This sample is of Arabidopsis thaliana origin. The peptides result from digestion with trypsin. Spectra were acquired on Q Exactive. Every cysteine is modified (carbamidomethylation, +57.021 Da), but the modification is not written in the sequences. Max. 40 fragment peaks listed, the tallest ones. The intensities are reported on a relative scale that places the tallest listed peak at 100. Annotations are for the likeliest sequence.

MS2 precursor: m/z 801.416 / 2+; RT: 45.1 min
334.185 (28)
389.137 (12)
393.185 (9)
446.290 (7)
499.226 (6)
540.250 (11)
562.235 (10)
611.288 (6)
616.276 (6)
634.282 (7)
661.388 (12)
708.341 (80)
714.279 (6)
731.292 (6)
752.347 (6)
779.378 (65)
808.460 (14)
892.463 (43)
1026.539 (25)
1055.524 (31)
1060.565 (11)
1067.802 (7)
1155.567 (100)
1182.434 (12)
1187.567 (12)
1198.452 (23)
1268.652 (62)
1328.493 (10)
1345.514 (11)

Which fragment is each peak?
446.290 y4
661.388 y6 +SQ
808.460 y7 +F
1026.539 y8 +W(+31.99)
1155.567 y9 +E
1268.652 y10 +I

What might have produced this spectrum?
#1 YGLIEW(+31.99)FSQTVVK	90%